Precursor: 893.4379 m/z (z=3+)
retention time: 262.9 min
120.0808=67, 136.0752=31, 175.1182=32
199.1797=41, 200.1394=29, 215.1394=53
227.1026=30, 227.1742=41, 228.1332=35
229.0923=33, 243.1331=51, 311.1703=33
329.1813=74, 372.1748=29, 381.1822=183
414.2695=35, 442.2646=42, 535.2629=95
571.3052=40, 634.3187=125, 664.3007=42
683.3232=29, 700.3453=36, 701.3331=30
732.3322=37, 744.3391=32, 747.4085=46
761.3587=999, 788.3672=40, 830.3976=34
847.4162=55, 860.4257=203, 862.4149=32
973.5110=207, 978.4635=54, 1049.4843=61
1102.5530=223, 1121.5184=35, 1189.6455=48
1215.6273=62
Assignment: LTNLEEFMAANNNLELVPESLC[Carbamidomethyl]R with an M+1 precursor (0.90)
Bond coverage: 16 of 22
Observed mass: 2677.292 Da (M+1 peak)
Stretches of unproven order: L1-T2, A10-N13, S20-C22
What each peak is: 120.08 -> immonium F, 175.12 -> y1, 200.14 -> int(NL-28), 215.14 -> b2, 227.10 -> int(PE), 228.13 -> int(NL), 229.09 -> int(NN), 243.13 -> int(LE), 311.17 -> b3-18, 329.18 -> b3, 372.17 -> y6-18^2, 381.18 -> y6^2, 414.27 -> a4, 442.26 -> b4, 535.26 -> y4, 571.31 -> b5, 664.30 -> y5, 683.32 -> b6-17, 700.35 -> b6, 744.34 -> y6-17, 761.36 -> y6, 830.40 -> b7-17, 847.42 -> b7, 860.43 -> y7, 973.51 -> y8, 978.46 -> b8, 1049.48 -> b9, 1102.55 -> y9, 1215.63 -> y10

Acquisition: Sample species: Homo sapiens. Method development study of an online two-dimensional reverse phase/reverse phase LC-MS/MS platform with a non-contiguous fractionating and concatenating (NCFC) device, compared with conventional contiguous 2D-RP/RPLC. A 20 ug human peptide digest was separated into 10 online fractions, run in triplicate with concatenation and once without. Protease used: trypsin. Fragmentation by HCD.